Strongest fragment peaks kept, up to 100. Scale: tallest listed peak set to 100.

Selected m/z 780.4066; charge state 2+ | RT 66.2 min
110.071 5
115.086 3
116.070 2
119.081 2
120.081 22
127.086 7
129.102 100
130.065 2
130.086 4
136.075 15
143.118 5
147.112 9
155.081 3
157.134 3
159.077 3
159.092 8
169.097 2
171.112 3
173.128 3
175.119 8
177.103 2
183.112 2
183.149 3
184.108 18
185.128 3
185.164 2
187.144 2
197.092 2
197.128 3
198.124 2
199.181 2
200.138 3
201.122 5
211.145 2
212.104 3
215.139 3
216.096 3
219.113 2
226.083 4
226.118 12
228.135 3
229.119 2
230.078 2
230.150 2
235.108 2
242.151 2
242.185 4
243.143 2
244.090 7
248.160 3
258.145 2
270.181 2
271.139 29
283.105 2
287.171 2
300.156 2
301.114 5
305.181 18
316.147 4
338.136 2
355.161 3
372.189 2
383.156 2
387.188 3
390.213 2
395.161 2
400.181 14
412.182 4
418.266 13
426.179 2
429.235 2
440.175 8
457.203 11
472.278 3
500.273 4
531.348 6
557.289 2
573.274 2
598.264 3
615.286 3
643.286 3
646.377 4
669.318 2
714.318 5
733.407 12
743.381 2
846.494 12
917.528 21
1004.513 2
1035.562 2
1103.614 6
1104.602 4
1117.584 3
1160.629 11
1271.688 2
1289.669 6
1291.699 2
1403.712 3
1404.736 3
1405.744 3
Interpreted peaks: y1+ +K at 147.112, y2+ +T at 248.160, y3+ +G at 305.181, y4+ +I at 418.266, y5+ +I at 531.348, y6+ +D at 646.377, y7+ +S at 733.407, y8+ +L at 846.494, y9+ +A at 917.528, y10+ +W at 1103.614, y11+ +G at 1160.629, y12+ +E at 1289.669, y13+ +N at 1403.712, b2+ +[+57.0215]-VN at 271.139, b3+ +E at 400.181, b4+ +G at 457.203, b5+ +W at 643.286, b6+ +A at 714.318, y1-NH3+ at 130.086, y2-H2O+ at 230.150, y3-H2O+ at 287.171, b3-NH3+ at 383.156, b4-NH3+ at 440.175, a1+ at 129.102, a2+ at 243.143, a3+ at 372.189, a5+ at 615.286, internal IG-CO at 143.118, internal AL-CO at 157.134, internal GT at 159.077, internal IG at 171.112, internal LS-CO at 173.128, internal LS-H2O at 183.112, internal AL at 185.128, internal LS at 201.122, internal NE-CO at 216.096, internal NE-H2O at 226.083, internal DI at 229.119, internal NE at 244.090, internal NEG-H2O at 283.105, internal NEG at 301.114, internal LSD at 316.147, internal ALSD at 387.188, internal LSDI at 429.235, Imm-W at 159.092
Candidate: [+57.0215]-VNEGWALSDIIGTK
Confidence in the match: 85%
Mods: carbamidomethylation on the N-terminus | Molecular formula: C69H110N18O23 | Precursor mass error: -0.3 ppm | Share of listed intensity explained: 65% | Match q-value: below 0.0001 | Protein: Acetyl-coa carboxylase (ACC1, B7G7S4) | Location: 1574-1587 | Organism: Phaeodactylum tricornutum | Neutral mass: 1558.799 Da

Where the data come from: The sample was taken from Phaeodactylum tricornutum. Recorded for this sample: material: cells. The proteins were cleaved with trypsin. The experiment used Q Exactive Plus as its mass spectrometer.